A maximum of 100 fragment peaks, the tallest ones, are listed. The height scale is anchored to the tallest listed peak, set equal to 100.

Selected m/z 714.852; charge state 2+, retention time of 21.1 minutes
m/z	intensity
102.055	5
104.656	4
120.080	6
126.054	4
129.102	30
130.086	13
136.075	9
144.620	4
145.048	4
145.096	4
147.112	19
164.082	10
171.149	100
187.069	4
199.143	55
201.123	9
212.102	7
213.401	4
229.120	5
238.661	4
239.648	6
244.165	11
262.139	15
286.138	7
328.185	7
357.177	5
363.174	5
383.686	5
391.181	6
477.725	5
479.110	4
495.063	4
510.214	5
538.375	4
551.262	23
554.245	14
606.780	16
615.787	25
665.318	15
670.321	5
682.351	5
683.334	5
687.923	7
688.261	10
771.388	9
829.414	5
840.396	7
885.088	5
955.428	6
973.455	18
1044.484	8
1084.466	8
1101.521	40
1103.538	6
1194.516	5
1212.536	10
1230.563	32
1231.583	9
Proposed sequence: VVEGAGSFKYEDK - 0.99
Mods: none
Molecular formula: C64H97N15O22
Monoisotopic mass: 1427.6933 Da
Share of listed intensity explained: 71%
Species: Diaphorina citri
Precursor neutral mass: 1427.689 Da
Order not fixed by the main ion series: G6-S7, F8-K9
Identified fragments: {"102.055": "imm. E", "120.080": "imm. F", "129.102": "y1-H2O", "130.086": "y1-NH3", "136.075": "imm. Y", "147.112": "y1", "171.149": "a2", "187.069": "int EG", "199.143": "b2", "262.139": "y2", "286.138": "int VEG", "328.185": "b3", "357.177": "int VEGA", "391.181": "y3", "551.262": "y10 2+", "554.245": "y4", "606.780": "y11-H2O 2+", "615.787": "y11 2+", "665.318": "y12 2+", "829.414": "y6", "973.455": "y8", "1044.484": "y9", "1101.521": "y10", "1212.536": "y11-H2O", "1230.563": "y11"}

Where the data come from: Biological source: Diaphorina citri. The enzyme used for digestion was trypsin. Mass spectrometer used: Q Exactive.